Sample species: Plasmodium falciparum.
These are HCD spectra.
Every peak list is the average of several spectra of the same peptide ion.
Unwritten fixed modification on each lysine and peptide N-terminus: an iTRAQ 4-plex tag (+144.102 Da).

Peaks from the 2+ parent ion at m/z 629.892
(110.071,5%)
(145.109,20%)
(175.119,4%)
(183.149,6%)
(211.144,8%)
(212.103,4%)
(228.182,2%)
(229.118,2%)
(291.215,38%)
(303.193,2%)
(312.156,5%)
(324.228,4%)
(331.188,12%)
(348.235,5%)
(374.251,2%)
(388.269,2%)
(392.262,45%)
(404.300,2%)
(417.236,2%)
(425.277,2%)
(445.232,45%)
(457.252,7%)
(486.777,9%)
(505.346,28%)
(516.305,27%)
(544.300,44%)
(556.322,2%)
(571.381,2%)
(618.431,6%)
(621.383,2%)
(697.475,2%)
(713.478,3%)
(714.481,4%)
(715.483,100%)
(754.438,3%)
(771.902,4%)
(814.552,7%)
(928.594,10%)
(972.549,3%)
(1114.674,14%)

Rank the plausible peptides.
WNVPIITK - 0.99

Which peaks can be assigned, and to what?
145.109 [whole tag], 183.149 [PI-28 internal], 211.144 [PI internal], 291.215 [y_1], 303.193 [a_1], 324.228 [PII internal], 331.188 [b_1], 374.251 [y_2-18], 392.262 [y_2], 417.236 [a_2], 425.277 [PIIT internal], 445.232 [b_2], 505.346 [y_3], 516.305 [a_3], 544.300 [b_3], 618.431 [y_4], 621.383 [precursor-17^2], 697.475 [y_5-18], 715.483 [y_5], 754.438 [b_5], 814.552 [y_6], 928.594 [y_7]

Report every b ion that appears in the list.
b1, b2, b3 and b5.

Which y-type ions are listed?
y1, y2, y3, y4, y5, y6 and y7.

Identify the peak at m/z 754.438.
For m/z 754.438, the assignment is b_5: the first 5 residues (WNVPI), charge 1+.